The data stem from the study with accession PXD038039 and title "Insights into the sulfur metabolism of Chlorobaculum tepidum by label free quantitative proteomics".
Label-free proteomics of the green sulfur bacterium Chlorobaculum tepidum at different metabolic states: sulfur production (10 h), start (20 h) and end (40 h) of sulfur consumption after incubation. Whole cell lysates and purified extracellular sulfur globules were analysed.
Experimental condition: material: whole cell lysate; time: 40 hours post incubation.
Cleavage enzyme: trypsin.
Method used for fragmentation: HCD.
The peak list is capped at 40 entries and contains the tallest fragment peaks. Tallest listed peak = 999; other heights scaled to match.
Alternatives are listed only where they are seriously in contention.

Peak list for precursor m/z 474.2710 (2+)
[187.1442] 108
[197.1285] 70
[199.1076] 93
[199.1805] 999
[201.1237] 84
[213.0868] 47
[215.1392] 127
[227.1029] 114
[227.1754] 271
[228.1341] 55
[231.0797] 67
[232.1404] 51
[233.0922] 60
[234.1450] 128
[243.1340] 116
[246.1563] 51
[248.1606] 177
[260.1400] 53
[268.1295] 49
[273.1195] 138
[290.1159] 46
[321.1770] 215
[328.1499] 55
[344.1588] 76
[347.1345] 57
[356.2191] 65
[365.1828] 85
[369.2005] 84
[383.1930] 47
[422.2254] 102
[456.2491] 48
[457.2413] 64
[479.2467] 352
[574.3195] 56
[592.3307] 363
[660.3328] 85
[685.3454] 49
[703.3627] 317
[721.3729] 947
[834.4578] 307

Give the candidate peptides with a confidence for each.
IIELGTSSK, highly likely

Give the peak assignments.
y2 (234.1450); y3 (321.1770); y4 (422.2254); y5 (479.2467); y6 (592.3307); y7 (721.3729); y8 (834.4578); b2 (227.1754); b3 (356.2191); y6-H2O (574.3195); y7-H2O (703.3627); a2 (199.1805); internal IE-CO (215.1392); internal IE (243.1340)

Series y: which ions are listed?
y2, y3, y4, y5, y6, y7 and y8.

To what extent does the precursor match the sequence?
m/z calculated: 474.2740. Resulting error: -6.4 ppm.

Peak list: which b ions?
b2 and b3.